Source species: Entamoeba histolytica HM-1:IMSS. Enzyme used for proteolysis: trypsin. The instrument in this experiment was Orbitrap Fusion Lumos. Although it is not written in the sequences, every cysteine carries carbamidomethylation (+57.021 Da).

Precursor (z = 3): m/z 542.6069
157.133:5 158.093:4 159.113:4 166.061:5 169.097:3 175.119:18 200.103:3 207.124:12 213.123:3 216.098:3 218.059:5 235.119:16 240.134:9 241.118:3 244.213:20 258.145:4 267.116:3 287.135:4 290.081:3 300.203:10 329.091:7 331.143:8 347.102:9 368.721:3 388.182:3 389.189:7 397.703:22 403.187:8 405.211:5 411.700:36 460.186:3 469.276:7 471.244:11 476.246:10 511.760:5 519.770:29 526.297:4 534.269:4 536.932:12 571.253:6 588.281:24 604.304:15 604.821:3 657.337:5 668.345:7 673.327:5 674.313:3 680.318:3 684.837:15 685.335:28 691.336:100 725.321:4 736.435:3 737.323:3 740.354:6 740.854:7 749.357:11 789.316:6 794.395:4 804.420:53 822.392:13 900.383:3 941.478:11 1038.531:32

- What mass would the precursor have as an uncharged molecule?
  1624.799 Da [(m/z − 1.00728) × 3].

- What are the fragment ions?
  y1-NH3 158.09 | y1 175.12 | internal QA 200.10 | internal PH-CO 207.12 | internal SQ 216.10 | internal CG 218.06 | internal PH 235.12 | b2-H2O 240.13 | b2-NH3 241.12 | b2 258.15 | y2-NH3 287.14 | internal EC 290.08 | internal ECG-H2O 329.09 | internal CGL 331.14 | internal ECG 347.10 | y3-NH3 388.18 | b7-NH3^2 403.19 | y3 405.21 | b7^2 411.70 | internal ECGL 460.19 | y8^2 471.24 | y4 476.25 | b9^2 511.76 | y9^2 519.77 | parent-NH3^3 536.93 | b5-NH3 571.25 | b5 588.28 | y5 604.30 | y11^2 604.82 | a6 657.34 | y6-H2O 673.33 | y6-NH3 674.31 | y12^2 684.84 | b6 685.34 | y6 691.34 | y13-H2O^2 740.35 | y13-H2O^2 iso1 740.85 | y13^2 749.36 | a7 794.40 | y7 804.42 | b7 822.39 | y8 941.48 | y9 1038.53

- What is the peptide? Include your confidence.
  1. KECGLPHISQATER, 0.99

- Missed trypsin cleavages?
  1 (after K1).

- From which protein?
  PPi-type phosphoenolpyruvate carboxykinase 1 (PEPCK1, C4LY96), residues 276 to 289; the same sequence is also encoded elsewhere (other genes: 2).

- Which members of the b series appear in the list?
  b2, b5, b6, b7 and b9.